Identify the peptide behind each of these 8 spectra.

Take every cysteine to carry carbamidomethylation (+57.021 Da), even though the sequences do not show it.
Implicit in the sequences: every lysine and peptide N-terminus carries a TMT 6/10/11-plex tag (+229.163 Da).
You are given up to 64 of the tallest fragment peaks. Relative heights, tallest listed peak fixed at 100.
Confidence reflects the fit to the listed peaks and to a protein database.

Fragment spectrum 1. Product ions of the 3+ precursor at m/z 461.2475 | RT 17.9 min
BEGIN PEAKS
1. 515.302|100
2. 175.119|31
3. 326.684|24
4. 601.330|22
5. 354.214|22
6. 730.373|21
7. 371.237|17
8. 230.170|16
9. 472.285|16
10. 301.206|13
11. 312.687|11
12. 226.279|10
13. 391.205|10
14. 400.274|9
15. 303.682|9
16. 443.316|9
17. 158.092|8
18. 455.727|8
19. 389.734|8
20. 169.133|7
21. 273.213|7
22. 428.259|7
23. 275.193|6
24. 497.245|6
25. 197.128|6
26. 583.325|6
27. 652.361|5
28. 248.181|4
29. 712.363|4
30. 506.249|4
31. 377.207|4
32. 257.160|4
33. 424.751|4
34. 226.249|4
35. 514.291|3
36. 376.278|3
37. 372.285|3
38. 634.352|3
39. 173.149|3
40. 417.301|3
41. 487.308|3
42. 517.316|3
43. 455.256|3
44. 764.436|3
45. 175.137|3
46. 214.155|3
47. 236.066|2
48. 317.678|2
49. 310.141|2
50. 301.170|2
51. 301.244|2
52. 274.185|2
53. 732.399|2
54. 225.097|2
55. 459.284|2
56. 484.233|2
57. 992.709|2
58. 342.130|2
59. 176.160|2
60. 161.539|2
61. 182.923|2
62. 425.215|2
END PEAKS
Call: AVDHEETPVR - 99%
Modifications: only the fixed ones | Precursor mass error: +0.5 ppm | Taxon: Homo sapiens | Observed mass: 1380.721 Da
Ion assignments: 158.092 [y1-NH3]; 169.133 [int PV-CO]; 175.119 [y1]; 197.128 [int PV]; 230.170 [whole tag]; 257.160 [y2-NH3]; 273.213 [a1]; 274.185 [y2]; 301.170 [y5^2]; 301.206 [b1]; 317.678 [b4-H2O^2]; 326.684 [b4^2]; 354.214 [y3-NH3]; 371.237 [y3]; 372.285 [a2]; 391.205 [b5^2]; 400.274 [b2]; 425.215 [y7-H2O^2]; 455.256 [y4-NH3]; 455.727 [b6^2]; 472.285 [y4]; 487.308 [a3]; 497.245 [b7-H2O^2]; 506.249 [b7^2]; 515.302 [b3]; 583.325 [y5-H2O]; 601.330 [y5]; 634.352 [b4-H2O]; 652.361 [b4]; 712.363 [y6-H2O]; 730.373 [y6]

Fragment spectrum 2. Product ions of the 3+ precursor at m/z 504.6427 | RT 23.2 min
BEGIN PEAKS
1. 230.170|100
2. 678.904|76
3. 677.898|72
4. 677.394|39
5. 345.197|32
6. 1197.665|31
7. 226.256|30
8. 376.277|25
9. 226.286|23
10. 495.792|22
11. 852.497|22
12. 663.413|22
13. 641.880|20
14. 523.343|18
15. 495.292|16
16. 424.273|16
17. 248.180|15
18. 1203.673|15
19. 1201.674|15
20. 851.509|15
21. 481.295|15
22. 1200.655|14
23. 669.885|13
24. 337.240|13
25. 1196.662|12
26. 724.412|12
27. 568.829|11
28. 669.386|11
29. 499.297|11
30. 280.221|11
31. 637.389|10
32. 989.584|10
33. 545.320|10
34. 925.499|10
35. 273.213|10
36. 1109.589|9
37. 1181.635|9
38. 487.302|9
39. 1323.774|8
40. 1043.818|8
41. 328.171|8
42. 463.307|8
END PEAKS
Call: KNSSNFK - 90%
Modifications: only the fixed ones | Precursor mass error: -0.9 ppm | Taxon: Homo sapiens | Observed mass: 1510.906 Da
Ion assignments: 230.170 [whole tag]; 376.277 [y1]; 495.292 [b5^2]; 523.343 [y2]; 568.829 [b6^2]; 637.389 [y3]; 724.412 [y4]; 925.499 [y6]; 989.584 [b5]

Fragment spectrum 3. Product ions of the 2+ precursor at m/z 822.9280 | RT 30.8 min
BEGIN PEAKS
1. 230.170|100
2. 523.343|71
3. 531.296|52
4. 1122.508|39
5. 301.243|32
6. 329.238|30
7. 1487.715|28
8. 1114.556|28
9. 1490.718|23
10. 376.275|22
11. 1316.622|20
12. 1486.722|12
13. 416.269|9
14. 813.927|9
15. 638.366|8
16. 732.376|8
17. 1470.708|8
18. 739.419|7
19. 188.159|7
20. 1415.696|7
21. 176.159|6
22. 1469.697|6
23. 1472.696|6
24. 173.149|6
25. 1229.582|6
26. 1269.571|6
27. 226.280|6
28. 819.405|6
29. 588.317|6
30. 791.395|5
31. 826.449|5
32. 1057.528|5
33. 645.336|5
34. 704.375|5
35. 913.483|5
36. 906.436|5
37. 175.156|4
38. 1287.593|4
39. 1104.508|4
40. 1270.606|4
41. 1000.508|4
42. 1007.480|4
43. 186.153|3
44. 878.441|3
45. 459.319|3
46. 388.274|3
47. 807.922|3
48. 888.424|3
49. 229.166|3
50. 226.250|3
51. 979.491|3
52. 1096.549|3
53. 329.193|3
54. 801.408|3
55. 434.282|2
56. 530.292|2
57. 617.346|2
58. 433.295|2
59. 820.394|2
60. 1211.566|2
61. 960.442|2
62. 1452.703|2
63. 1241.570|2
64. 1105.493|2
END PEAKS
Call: VSDGGSSSTDFK - 99%
Modifications: only the fixed ones | Precursor mass error: +0.4 ppm | Taxon: Homo sapiens | Observed mass: 1643.841 Da
Ion assignments: 230.170 [whole tag]; 301.243 [a1]; 329.238 [b1]; 376.275 [y1]; 388.274 [a2]; 416.269 [b2]; 523.343 [y2]; 531.296 [b3]; 588.317 [b4]; 617.346 [a5]; 638.366 [y3]; 645.336 [b5]; 704.375 [a6]; 732.376 [b6]; 739.419 [y4]; 813.927 [parent-H2O^2]; 819.405 [b7]; 826.449 [y5]; 878.441 [a8]; 888.424 [b8-H2O]; 906.436 [b8]; 913.483 [y6]; 979.491 [a9]; 1000.508 [y7]; 1007.480 [b9]; 1057.528 [y8]; 1096.549 [y9-H2O]; 1104.508 [b10-H2O]; 1114.556 [y9]; 1122.508 [b10]; 1211.566 [y10-H2O]; 1229.582 [y10]; 1269.571 [b11]; 1316.622 [y11]

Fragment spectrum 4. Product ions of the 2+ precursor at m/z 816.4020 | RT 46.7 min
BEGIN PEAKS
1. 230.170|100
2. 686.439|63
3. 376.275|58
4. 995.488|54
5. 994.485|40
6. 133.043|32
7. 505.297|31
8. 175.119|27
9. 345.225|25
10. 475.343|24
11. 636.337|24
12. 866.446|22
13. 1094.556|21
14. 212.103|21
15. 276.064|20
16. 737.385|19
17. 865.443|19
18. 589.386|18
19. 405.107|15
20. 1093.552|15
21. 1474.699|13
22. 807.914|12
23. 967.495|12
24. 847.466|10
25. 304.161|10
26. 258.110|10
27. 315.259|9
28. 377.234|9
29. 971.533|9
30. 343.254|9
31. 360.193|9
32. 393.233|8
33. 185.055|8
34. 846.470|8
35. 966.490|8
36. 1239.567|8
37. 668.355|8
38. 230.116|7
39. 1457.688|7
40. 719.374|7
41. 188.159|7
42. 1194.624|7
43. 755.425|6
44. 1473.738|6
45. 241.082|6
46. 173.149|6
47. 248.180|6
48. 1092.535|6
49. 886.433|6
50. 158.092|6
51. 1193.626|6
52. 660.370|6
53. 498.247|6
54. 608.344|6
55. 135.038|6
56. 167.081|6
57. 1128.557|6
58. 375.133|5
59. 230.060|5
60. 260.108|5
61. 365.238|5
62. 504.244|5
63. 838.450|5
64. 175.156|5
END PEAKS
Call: YFQMSLEAEER - 90%
Modifications: only the fixed ones | Precursor mass error: +1.9 ppm | Taxon: Homo sapiens | Observed mass: 1630.789 Da
Ion assignments: 158.092 [y1-NH3]; 175.119 [y1]; 230.170 [whole tag]; 304.161 [y2]; 365.238 [a1]; 393.233 [b1]; 504.244 [y4]; 668.355 [b3]; 886.433 [b5]; 1128.557 [b7]; 1239.567 [y10]; 1457.688 [b10]

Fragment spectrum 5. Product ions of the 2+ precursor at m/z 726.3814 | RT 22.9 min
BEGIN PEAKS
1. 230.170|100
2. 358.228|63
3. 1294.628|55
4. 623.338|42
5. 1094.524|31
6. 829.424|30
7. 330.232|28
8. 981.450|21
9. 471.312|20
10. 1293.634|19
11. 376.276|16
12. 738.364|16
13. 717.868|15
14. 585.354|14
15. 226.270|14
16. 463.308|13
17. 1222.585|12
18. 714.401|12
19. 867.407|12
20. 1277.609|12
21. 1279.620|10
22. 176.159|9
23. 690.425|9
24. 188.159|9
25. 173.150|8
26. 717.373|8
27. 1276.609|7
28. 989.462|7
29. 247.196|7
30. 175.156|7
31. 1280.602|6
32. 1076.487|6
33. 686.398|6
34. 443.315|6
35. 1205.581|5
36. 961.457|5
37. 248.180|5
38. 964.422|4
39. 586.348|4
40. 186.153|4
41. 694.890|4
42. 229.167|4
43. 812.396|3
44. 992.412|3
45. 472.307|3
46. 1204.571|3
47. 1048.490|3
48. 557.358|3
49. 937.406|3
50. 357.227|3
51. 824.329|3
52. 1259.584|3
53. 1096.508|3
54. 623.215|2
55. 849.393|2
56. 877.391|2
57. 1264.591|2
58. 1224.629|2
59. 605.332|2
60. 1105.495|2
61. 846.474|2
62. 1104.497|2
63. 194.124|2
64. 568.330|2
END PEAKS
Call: QLNEDCSK - 99%
Modifications: only the fixed ones | Precursor mass error: -0.6 ppm | Taxon: Homo sapiens | Observed mass: 1450.748 Da
Ion assignments: 230.170 [whole tag]; 330.232 [a1]; 358.228 [b1]; 376.276 [y1]; 443.315 [a2]; 463.308 [y2]; 471.312 [b2]; 557.358 [a3]; 568.330 [b3-NH3]; 585.354 [b3]; 605.332 [y3-H2O]; 623.338 [y3]; 686.398 [a4]; 714.401 [b4]; 717.373 [parent-H2O^2]; 717.868 [parent-NH3^2]; 738.364 [y4]; 812.396 [b5-NH3]; 829.424 [b5]; 849.393 [y5-H2O]; 867.407 [y5]; 961.457 [a6]; 964.422 [y6-NH3]; 981.450 [y6]; 989.462 [b6]; 1048.490 [a7]; 1076.487 [b7]; 1094.524 [y7]

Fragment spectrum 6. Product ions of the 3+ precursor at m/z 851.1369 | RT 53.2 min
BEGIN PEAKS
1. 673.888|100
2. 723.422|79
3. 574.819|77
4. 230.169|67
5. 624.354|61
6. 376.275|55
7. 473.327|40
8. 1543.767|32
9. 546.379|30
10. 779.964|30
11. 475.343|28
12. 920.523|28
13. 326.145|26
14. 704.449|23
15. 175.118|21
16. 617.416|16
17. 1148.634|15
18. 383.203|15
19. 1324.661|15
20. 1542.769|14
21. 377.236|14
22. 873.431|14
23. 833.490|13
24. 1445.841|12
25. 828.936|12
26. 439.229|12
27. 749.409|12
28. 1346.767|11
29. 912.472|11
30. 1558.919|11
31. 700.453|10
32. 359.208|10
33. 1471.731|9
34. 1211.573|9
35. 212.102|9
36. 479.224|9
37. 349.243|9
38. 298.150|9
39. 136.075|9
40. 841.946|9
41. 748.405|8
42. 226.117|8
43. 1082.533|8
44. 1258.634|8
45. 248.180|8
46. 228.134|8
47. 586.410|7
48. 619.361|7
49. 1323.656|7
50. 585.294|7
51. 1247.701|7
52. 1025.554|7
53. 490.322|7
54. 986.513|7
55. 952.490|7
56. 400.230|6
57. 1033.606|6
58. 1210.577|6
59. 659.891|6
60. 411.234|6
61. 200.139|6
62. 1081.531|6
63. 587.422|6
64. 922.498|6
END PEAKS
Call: EPVCSALNSAILETHNLPK - 90%
Modifications: only the fixed ones | Precursor mass error: +0.3 ppm | Taxon: Homo sapiens | Observed mass: 2550.389 Da
Ion assignments: 230.169 [whole tag]; 359.208 [b1]; 376.275 [y1]; 473.327 [y2]; 586.410 [y3]; 700.453 [y4]; 873.431 [b6]; 986.513 [b7]; 1258.634 [b10]

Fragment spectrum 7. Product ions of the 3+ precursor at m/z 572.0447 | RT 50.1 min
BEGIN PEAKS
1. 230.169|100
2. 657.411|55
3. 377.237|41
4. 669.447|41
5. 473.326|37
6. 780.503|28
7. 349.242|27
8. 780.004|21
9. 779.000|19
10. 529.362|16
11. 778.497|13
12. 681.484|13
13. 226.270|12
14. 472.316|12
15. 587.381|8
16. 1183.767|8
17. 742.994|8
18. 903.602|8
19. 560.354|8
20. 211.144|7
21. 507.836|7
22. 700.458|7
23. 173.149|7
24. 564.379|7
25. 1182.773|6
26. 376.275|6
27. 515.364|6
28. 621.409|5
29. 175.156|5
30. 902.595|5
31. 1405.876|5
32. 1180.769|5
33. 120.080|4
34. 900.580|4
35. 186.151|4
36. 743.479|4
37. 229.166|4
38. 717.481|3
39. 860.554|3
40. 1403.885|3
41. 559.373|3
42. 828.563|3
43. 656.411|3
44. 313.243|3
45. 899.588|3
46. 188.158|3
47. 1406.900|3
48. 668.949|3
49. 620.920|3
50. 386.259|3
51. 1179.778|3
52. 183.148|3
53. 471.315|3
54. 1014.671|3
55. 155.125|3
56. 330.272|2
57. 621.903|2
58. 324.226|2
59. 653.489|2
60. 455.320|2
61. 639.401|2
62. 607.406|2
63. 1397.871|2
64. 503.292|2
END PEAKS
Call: FPLLKPSPK - 99%
Modifications: only the fixed ones | Precursor mass error: -2.3 ppm | Taxon: Homo sapiens | Observed mass: 1713.112 Da
Ion assignments: 120.080 [imm F]; 183.148 [int PL-CO]; 211.144 [int PL]; 230.169 [whole tag]; 324.226 [int PLL]; 349.242 [a1]; 376.275 [y1]; 377.237 [b1]; 473.326 [y2]; 507.836 [y5^2]; 529.362 [b5^2]; 559.373 [a3]; 560.354 [y3]; 564.379 [y6^2]; 587.381 [b3]; 620.920 [y7^2]; 621.409 [b7^2]; 639.401 [y4-H2O]; 657.411 [y4]; 669.447 [y8^2]; 681.484 [int PLLK]; 700.458 [b4]; 1014.671 [y5]

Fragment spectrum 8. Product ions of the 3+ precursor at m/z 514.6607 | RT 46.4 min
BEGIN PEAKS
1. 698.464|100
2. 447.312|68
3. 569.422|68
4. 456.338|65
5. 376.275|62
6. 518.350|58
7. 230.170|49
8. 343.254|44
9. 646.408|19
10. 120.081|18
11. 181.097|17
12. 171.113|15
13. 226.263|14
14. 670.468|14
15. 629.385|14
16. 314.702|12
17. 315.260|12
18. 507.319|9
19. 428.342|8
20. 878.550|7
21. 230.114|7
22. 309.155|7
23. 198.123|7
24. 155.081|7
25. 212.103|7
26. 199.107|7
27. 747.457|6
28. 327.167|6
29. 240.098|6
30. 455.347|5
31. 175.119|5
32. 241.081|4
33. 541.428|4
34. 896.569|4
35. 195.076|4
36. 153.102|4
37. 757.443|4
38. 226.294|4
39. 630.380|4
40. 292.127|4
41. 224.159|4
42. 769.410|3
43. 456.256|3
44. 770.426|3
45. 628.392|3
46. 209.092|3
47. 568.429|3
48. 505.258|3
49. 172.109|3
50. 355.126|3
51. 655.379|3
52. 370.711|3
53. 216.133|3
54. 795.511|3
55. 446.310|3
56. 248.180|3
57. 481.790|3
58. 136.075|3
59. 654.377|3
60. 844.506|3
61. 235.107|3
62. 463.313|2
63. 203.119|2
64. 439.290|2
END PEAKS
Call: LILEPTQAAK - 99%
Modifications: only the fixed ones | Precursor mass error: +0.5 ppm | Taxon: Homo sapiens | Observed mass: 1540.960 Da
Ion assignments: 171.113 [int PT-CO]; 181.097 [int PT-H2O]; 199.107 [int PT]; 212.103 [int TQ-H2O]; 224.159 [y2^2]; 230.114 [int TQ]; 230.170 [whole tag]; 309.155 [int PTQ-H2O]; 315.260 [a1]; 327.167 [int PTQ]; 343.254 [b1]; 376.275 [y1]; 428.342 [a2]; 447.312 [y2]; 456.338 [b2]; 518.350 [y3]; 541.428 [a3]; 569.422 [b3]; 628.392 [y4-H2O]; 629.385 [y4-NH3]; 646.408 [y4]; 670.468 [a4]; 698.464 [b4]; 747.457 [y5]; 795.511 [b5]; 844.506 [y6]; 878.550 [b6-H2O]; 896.569 [b6]

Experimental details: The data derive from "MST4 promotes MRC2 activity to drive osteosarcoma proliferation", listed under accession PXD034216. Sample from Homo sapiens. The sample: strain: SaOS-2; material: osteosarcoma cells; tmt mix: MST4 overexpression and empty vector control, three replicates each. The digest was prepared with trypsin. Acquisition details: instrument Orbitrap Fusion, fragmentation HCD.